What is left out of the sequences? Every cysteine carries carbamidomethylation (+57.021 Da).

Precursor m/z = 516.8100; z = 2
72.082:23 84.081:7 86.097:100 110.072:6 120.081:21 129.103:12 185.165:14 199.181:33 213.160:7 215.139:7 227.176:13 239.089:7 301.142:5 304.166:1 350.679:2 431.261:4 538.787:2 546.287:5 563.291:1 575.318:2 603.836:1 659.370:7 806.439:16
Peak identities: {"431.261": "y_4", "546.287": "y_5 +D", "659.370": "y_6 +L", "806.439": "y_7 +F", "227.176": "b_2 +LL", "129.103": "y_1-18", "199.181": "a_2", "84.081": "K-17 immonium", "86.097": "L/I immonium", "120.081": "F immonium"}
Shortlist: {"LLFLDNGIK": "99%"}
Modified residues: none; Chemical formula: C49H81N11O13; Intensity explained: 74%; Bonds covered: 4 of 8; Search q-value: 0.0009; Neutral mass: 1031.605 Da; Residues the ladder does not order: N6-K9

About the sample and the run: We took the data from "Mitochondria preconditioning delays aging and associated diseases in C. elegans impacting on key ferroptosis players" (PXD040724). This sample is of Caenorhabditis elegans origin. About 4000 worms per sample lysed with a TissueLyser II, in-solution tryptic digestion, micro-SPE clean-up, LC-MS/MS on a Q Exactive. Sample conditions: material: whole worms; extract: tryptic digest of worm lysate. Proteolytic enzyme: trypsin. Acquired on Q Exactive.